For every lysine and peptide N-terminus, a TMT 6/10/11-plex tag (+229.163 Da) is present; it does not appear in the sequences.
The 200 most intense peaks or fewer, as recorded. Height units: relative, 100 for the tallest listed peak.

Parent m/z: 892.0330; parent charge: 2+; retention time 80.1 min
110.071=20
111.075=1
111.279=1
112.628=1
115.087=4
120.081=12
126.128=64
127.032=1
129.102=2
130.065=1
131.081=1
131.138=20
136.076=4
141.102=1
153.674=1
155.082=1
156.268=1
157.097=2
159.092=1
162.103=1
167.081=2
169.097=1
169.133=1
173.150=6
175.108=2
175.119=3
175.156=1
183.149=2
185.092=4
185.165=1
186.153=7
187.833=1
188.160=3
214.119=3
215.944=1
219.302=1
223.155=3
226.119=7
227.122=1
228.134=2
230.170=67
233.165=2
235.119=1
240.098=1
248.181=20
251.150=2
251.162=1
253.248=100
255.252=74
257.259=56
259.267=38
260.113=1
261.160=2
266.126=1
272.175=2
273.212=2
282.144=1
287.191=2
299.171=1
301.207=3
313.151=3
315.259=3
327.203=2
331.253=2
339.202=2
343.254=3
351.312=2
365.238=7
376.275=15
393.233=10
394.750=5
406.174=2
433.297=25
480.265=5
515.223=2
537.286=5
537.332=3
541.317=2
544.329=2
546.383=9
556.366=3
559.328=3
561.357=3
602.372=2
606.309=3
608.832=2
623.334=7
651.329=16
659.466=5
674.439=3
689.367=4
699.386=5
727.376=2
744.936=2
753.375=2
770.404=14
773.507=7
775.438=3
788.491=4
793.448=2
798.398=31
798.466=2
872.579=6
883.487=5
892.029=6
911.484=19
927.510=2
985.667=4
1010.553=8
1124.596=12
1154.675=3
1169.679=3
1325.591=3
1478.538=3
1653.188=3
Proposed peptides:
1) YSGNFIVNLLGK (confidence 99%)
Calculated mass: 1782.0446 Da
Error: +3.9 ppm
Bond coverage: 11 of 11
Species: Pisum sativum
Observed mass: 1782.051 Da
Order not fixed by the main ion series: none
Explained peaks: 376.275 -> y1, 433.297 -> y2, 546.383 -> y3, 659.466 -> y4, 773.507 -> y5, 872.579 -> y6, 985.667 -> y7, 393.233 -> b1, 480.265 -> b2, 537.286 -> b3, 651.329 -> b4, 798.398 -> b5, 911.484 -> b6, 1010.553 -> b7, 1124.596 -> b8, 365.238 -> a1, 623.334 -> a4, 770.404 -> a5, 883.487 -> a6, 892.029 -> parent^2+, 327.203 -> IVN internal, 406.174 -> SGNF internal, 120.081 -> imm(F), 136.076 -> imm(Y), 230.170 -> tag ion, 126.128 -> reporter ion, 131.138 -> reporter ion

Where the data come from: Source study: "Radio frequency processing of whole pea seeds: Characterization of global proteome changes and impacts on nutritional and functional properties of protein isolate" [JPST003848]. Species sampled: Lathyrus oleraceus subsp. oleraceus. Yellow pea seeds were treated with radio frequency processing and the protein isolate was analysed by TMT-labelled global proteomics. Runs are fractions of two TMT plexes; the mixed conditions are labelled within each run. Protease for the digest: trypsin. Data acquired on Q Exactive.